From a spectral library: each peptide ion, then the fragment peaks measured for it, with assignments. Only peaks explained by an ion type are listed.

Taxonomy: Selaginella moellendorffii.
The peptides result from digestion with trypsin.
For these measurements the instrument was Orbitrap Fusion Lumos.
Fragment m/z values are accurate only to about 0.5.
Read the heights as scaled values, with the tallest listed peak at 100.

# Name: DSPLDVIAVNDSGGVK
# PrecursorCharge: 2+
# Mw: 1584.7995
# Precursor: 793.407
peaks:
528.4 | 7 [b(5)]; 562.5 | 10 [y(6)]; 609.5 | 17 [b(6)-H2O]; 627.5 | 34 [b(6)]; 628.5 | 9 [b(6) M+1]; 676.5 | 69 [y(7)];
677.6 | 15 [y(7) M+1]; 692.8 | 85 [y(14)++]; 712.6 | 8 [a(7)]; 722.6 | 14 [b(7)-H2O]; 740.6 | 45 [b(7)]; 741.5 | 14 [b(7) M+1];
775.6 | 87 [y(8)]; 776.6 | 23 [y(8) M+1]; 811.7 | 28 [b(8)]; 812.6 | 8 [b(8) M+1]; 846.7 | 100 [y(9)]; 847.7 | 27 [y(9) M+1];
892.7 | 11 [b(9)-H2O]; 910.7 | 50 [b(9)]; 911.7 | 17 [b(9) M+1]; 959.8 | 86 [y(10)]; 960.7 | 27 [y(10) M+1]; 1024.8 | 9 [b(10)];
1058.8 | 19 [y(11)]; 1059.9 | 7 [y(11) M+1]; 1173.9 | 12 [y(12)]; 1440.0 | 13 [b(15)]; 1441.0 | 8 [b(15) M+1]
Confidence: very high, 99%

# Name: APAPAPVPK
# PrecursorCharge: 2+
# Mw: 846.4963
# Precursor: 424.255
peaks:
141.2 | 7 [a(2)]; 169.1 | 13 [b(2)]; 240.2 | 21 [b(3)]; 244.3 | 6 [y(2)]; 256.2 | 9 [y(5)++]; 304.8 | 20 [y(6)++];
340.5 | 33 [y(7)++]; 389.0 | 65 [y(8)++]; 415.1 | 100 [p-H2O++]; 511.2 | 10 [y(5)]; 608.5 | 83 [y(6)]; 609.5 | 36 [y(6) M+1];
679.6 | 52 [y(7)]; 680.6 | 24 [y(7) M+1]
Confidence: high, 95%
Competing matches: PAAPPVAPK | very low, 5%